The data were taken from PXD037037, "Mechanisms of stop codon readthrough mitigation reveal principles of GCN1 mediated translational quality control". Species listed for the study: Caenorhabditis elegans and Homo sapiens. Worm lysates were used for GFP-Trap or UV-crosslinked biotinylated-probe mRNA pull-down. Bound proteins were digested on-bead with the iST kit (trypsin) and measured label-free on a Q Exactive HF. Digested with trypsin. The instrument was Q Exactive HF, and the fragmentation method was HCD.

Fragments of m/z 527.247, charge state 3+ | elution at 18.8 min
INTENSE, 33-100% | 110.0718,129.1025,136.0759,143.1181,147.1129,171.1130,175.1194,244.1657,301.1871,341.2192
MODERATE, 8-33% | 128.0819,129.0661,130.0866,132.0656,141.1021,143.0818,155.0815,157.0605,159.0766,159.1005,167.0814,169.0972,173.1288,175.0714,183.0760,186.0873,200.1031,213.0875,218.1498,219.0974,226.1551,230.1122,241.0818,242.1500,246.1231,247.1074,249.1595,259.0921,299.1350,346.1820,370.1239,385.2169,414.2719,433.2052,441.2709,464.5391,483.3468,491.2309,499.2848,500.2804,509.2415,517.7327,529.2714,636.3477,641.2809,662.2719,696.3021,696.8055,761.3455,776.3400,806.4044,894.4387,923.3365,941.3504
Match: VAQEEEEEHSAPPK
Conf.: 0.99
Modified residues: none | Chemical formula: C66H102N18O27 | Calculated mass: 1578.7162 Da | Bond coverage: 8 of 13 | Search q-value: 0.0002 | Stretches of unproven order: V1-A2, S10-A11
Annotation: H immonium = 110.0718, y1-H2O = 129.1025, y1-NH3 = 130.0866, a2 = 143.1181, y1 = 147.1129, b2 = 171.1130, y2-H2O = 226.1551, y2 = 244.1657, y3 = 341.2192, y5 = 499.2848, y6 = 636.3477, y11++ = 641.2809, y12-H2O++ = 696.3021, y12-NH3++ = 696.8055, y8 = 894.4387